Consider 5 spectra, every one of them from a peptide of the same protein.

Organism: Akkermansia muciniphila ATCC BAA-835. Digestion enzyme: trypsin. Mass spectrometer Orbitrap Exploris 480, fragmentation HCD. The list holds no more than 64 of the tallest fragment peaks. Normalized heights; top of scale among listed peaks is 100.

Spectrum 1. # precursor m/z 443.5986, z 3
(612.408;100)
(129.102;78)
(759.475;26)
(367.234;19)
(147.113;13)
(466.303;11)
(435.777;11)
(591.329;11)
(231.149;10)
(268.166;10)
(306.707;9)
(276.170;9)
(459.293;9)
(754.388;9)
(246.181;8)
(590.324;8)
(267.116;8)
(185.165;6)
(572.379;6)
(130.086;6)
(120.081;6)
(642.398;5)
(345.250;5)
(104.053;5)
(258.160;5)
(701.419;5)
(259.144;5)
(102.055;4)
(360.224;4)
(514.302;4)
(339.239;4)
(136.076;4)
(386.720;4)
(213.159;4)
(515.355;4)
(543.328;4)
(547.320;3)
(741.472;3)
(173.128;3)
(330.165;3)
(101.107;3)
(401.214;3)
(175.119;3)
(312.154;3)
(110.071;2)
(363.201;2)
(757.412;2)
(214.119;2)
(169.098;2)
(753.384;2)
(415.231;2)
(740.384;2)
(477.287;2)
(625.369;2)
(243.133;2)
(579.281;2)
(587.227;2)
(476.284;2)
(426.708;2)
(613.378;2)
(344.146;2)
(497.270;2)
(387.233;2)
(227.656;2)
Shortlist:
* KKELEELVNVK	99%
Assignments: {"a1": 101.11, "E immonium": 102.06, "b2 2+": 129.10, "y1-NH3": 130.09, "y1": 147.11, "y2": 246.18, "y3": 360.22, "y4": 459.29, "b8-H2O 2+": 476.28, "y5": 572.38, "y6": 701.42, "b6-NH3": 740.38, "b6": 757.41}
Apparently also in the isolation window: KFPAVVVK/2 at m/z 444.29, with b2 276.17, y3 345.25, y5 515.36, b5 543.33, y6 612.41, b6 642.40, y7 759.48

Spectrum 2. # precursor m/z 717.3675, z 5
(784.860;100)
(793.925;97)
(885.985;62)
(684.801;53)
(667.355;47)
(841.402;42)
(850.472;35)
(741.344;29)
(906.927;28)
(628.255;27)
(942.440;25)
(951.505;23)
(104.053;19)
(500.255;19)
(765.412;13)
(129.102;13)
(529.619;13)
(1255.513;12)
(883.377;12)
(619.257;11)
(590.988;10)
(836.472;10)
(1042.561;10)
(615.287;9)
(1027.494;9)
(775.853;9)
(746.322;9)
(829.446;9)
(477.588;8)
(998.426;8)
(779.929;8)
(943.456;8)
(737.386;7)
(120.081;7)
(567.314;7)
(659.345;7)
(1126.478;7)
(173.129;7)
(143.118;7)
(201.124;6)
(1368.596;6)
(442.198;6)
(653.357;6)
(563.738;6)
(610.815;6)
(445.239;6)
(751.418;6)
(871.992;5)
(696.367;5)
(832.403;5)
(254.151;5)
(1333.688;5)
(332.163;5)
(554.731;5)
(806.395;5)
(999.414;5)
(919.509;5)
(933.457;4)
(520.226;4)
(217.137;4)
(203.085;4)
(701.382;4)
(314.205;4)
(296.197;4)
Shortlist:
* (-17.03)-QRHDASKPLFGLPVGIAMLSLIEQDHMDGGPNR	99%
Assignments: {"M immonium": 104.05, "F immonium": 120.08, "int LS-CO": 173.13, "int LS": 201.12, "int AM": 203.09, "int PVG": 254.15, "int LSL-H2O": 296.20, "int LSL": 314.21, "int MLS": 332.16, "y8 2+": 442.20, "b12 3+": 445.24, "b13 3+": 477.59, "y5": 500.26, "b4": 520.23, "b15 3+": 529.62, "y10-H2O 2+": 554.73, "y10 2+": 563.74, "b16 3+": 567.31, "b17 3+": 590.99, "b11 2+": 610.82, "y6": 615.29, "y11-H2O 2+": 619.26, "y11 2+": 628.26, "b12 2+": 667.36, "y12 2+": 684.80, "b20 3+": 701.38, "y13 2+": 741.34, "y7": 746.32, "b14 2+": 765.41, "y14-H2O 2+": 775.85, "y14 2+": 784.86, "b15 2+": 793.93, "b7": 806.40, "y15-H2O 2+": 832.40, "y15 2+": 841.40, "b16 2+": 850.47, "y8": 883.38, "b17 2+": 885.99, "y16 2+": 906.93, "y17 2+": 942.44, "b18 2+": 951.51, "y9": 998.43, "y19 2+": 1027.49, "b20-H2O 2+": 1042.56, "y10": 1126.48, "y11": 1255.51, "b12": 1333.69, "y12": 1368.60}

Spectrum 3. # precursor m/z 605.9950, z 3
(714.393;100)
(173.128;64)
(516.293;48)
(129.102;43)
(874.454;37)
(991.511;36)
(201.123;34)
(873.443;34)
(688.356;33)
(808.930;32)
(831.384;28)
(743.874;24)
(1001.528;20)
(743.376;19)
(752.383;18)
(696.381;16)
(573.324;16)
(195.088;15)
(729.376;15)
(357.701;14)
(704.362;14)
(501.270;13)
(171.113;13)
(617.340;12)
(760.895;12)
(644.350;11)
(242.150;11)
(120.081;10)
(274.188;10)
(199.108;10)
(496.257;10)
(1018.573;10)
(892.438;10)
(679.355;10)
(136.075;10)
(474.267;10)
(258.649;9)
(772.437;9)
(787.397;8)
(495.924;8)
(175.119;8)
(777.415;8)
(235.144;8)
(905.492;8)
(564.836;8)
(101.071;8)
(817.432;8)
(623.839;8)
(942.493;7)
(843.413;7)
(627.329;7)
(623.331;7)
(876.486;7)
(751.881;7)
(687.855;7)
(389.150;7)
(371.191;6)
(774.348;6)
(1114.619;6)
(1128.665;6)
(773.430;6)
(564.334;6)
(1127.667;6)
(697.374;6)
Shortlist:
* SIIQEMIKGQDVAEVR	99%
Assignments: {"Q immonium": 101.07, "a2": 173.13, "y1": 175.12, "b2": 201.12, "y2": 274.19, "int IQE": 371.19, "int QEM": 389.15, "y4": 474.27, "y9 2+": 501.27, "y11 2+": 623.33, "y11 2+ M+1": 623.84, "y12 2+": 687.86, "y6": 688.36, "y13-NH3 2+": 743.38, "y13-NH3 2+ M+1": 743.87, "y13 2+": 751.88, "y8": 873.44, "y8 M+1": 874.45, "y9": 1001.53, "y10": 1114.62}

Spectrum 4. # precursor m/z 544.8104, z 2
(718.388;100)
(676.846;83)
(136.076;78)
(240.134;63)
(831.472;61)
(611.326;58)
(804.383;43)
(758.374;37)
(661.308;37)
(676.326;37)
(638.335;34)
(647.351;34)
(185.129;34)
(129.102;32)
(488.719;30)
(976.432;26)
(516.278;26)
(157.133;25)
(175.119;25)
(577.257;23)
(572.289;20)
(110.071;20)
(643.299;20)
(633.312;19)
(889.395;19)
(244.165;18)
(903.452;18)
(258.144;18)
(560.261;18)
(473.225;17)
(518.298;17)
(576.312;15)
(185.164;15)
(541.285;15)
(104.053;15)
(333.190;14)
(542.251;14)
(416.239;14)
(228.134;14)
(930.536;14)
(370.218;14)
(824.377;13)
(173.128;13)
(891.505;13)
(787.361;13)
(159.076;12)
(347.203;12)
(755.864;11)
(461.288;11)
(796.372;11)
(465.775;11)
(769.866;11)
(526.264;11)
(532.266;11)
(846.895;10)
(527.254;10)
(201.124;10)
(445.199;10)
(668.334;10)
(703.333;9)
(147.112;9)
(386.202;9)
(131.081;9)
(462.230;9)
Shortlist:
* GTVIAADKWK	99%
Assignments: {"y1-H2O": 129.10, "a2": 131.08, "y1": 147.11, "b2": 159.08, "b3-H2O": 240.13, "b3": 258.14, "y2": 333.19, "int AADK": 386.20, "y7 2+": 416.24, "y3": 461.29, "y8 2+": 465.78, "y4": 576.31, "y5": 647.35, "y6": 718.39, "y7": 831.47, "y8": 930.54}
Apparently also in the isolation window: RGGVCSTYMADRLQPGHTAR/4 at m/z 544.77, with y1 175.12, y3 347.20, b4 370.22, b5 473.23, y5 541.29, b6 560.26, y6 638.34, b7 661.31

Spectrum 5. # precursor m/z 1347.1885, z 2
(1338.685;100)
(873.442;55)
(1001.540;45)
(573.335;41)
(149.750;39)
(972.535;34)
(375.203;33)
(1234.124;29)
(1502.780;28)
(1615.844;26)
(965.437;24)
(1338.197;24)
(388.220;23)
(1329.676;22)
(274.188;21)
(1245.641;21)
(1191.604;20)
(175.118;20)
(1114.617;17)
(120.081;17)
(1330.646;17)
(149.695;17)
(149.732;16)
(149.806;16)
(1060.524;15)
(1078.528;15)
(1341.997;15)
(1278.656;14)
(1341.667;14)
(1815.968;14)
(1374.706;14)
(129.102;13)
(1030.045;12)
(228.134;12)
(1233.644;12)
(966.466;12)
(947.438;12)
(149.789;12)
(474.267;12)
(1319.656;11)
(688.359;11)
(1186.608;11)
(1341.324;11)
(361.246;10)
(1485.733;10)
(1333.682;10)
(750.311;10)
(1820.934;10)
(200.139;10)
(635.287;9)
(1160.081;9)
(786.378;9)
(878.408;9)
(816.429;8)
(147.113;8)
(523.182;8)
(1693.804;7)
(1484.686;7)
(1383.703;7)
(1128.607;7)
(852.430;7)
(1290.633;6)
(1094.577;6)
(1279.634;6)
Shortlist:
* NLFMEDKSIIQEMIKGQDVAEVR	99%
Assignments: {"F immonium": 120.08, "y1": 175.12, "a2": 200.14, "b2": 228.13, "y2": 274.19, "b3": 375.20, "y4": 474.27, "int FMED": 523.18, "y5": 573.34, "b5": 635.29, "y6": 688.36, "b6": 750.31, "y7": 816.43, "y8": 873.44, "b7": 878.41, "b8-H2O": 947.44, "b8": 965.44, "y17 2+": 972.54, "y9": 1001.54, "y18 2+": 1030.05, "b9-H2O": 1060.52, "b9": 1078.53, "y19 2+": 1094.58, "y10": 1114.62, "y20 2+": 1160.08, "b10": 1191.60, "b11": 1319.66, "precursor-H2O 2+": 1338.20, "precursor-NH3 2+": 1338.69, "y12": 1374.71, "y13-NH3": 1485.73, "y13": 1502.78, "y14": 1615.84, "y16": 1815.97, "b15": 1820.93}

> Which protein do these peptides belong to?
GreA/GreB family elongation factor (Amuc_0531, B2UNZ9).

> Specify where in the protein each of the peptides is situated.
GTVIAADKWK (125-134), QRHDASKPLFGLPVGIAMLSLIEQDHMDGGPNR (350-382), NLFMEDKSIIQEMIKGQDVAEVR (388-410), SIIQEMIKGQDVAEVR (395-410), KKELEELVNVK (470-480).

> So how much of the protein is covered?
77 of its 615 residues (13%).